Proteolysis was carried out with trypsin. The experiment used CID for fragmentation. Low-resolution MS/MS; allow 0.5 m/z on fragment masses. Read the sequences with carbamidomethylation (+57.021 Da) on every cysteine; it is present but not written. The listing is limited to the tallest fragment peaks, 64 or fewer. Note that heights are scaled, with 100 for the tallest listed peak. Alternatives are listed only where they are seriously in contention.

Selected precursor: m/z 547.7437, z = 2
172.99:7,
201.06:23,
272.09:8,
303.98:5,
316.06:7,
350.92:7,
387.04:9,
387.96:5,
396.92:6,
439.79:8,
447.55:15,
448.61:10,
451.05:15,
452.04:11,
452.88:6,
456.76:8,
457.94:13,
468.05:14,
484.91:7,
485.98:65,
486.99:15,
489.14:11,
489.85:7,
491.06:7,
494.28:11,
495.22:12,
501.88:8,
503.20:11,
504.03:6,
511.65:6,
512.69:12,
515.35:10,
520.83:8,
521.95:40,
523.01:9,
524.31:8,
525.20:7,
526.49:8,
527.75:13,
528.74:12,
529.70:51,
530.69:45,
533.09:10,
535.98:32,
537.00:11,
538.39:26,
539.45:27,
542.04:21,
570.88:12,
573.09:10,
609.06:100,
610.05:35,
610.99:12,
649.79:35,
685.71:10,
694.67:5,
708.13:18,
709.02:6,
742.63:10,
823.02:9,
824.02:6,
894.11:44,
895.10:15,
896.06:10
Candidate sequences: {"AEADVSAM[+15.9949]ER": "very high, 99%"}
Mods: oxidation on M8 | Monoisotopic mass: 1093.4710 Da | Share of listed intensity explained: 46% | Precursor neutral mass: 1093.473 Da | Order not fixed by the main ion series: A1-E2, E9-R10
Annotated peaks:
a2	172.99
b2	201.06
b3	272.09
y2	303.98
b4	387.04
y8(2+)	447.55
y3	451.05
b5-H2O	468.05
b5	485.98
b5 M+1	486.99
y4	521.95
y4 M+1	523.01
b6	573.09
y5	609.06
y5 M+1	610.05
y6	708.13
y6 M+1	709.02
y7	823.02
y7 M+1	824.02
y8	894.11
y8 M+1	895.10